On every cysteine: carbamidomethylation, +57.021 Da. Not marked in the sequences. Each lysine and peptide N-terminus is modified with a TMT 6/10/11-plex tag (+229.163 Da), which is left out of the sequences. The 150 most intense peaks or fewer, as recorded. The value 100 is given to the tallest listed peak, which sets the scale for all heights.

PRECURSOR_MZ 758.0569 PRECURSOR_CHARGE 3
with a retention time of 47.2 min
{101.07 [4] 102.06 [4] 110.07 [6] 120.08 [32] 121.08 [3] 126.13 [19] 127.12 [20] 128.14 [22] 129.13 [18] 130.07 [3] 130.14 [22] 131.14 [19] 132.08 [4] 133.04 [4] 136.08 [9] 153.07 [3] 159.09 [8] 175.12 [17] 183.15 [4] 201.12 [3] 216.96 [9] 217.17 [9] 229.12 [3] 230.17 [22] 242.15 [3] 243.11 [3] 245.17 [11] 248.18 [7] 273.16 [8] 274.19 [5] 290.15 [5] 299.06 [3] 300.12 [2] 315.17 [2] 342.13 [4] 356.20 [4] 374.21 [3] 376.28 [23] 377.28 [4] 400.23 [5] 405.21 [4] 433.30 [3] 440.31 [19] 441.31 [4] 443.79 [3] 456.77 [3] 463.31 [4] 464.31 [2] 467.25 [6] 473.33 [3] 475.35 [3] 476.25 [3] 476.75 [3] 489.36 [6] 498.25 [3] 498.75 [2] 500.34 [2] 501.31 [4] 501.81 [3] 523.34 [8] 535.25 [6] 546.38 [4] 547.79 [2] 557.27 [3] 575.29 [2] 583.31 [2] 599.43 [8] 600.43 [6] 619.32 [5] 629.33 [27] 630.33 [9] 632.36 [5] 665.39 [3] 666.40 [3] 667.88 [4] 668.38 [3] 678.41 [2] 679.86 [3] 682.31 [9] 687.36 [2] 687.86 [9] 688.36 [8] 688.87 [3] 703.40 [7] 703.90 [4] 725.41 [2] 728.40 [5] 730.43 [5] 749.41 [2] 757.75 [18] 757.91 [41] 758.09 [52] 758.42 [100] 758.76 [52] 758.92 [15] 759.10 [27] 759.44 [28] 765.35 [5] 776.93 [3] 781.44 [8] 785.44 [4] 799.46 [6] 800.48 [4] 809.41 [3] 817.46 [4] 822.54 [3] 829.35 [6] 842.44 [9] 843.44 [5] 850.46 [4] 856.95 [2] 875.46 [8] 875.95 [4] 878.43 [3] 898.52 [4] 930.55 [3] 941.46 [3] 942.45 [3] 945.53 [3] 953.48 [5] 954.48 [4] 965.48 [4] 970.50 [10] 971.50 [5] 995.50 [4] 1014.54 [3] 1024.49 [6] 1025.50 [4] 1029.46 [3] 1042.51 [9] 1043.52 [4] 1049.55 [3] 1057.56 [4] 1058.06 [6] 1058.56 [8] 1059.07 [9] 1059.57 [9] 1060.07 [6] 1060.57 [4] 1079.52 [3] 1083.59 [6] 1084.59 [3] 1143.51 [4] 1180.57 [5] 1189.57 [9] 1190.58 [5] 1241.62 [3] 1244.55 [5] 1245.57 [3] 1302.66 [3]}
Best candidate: PIPEDCTFIQNVPLEDR
Match confidence: very strong
PTMs: only the fixed ones
Molecular formula: C97[13C]4H159N24[15N]O32S
Monoisotopic mass: 2271.1408 Da
Intensity explained: 32%
Bond coverage: 11 of 16
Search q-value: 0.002
Protein match: Heterogeneous nuclear ribonucleoprotein U (Hnrnpu, Q6IMY8)
Precursor neutral mass: 2271.149 Da
Residues the ladder does not order: P1-I2, P3-D5, P13-E15
Ions assigned:
immonium Q: 101.07
immonium E: 102.06
immonium F: 120.08
immonium F 13C: 121.08
reporter: 126.13
reporter: 127.12
reporter: 128.14
reporter: 129.13
reporter: 130.14
reporter: 131.14
immonium C(cam): 133.04
y1: 175.12
cleaved tag: 230.17
y2: 290.15
y5++: 315.17
int. PED: 342.13
int. IQN: 356.20
b2: 440.31
b2 13C: 441.31
y5: 629.33
y5 13C: 630.33
y6: 728.40
b5: 781.44
y7: 842.44
y7 13C: 843.44
b6: 941.46
y8-NH3: 953.48
y8-NH3 13C: 954.48
y8: 970.50
y8 13C: 971.50
b7-H2O: 1024.49
b7: 1042.51
b7 13C: 1043.52
y9: 1083.59
y9 13C: 1084.59
b8: 1189.57
b8 13C: 1190.58
b9: 1302.66

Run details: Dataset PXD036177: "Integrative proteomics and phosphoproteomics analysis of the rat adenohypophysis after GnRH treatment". Sample origin: Rattus norvegicus. Recorded for this sample: material: adenohypophysis; multiplexed conditions: negative control and GnRH (gonadorelin) treated. The protein sample was treated with trypsin for digestion. These are HCD spectra acquired on Q Exactive HF.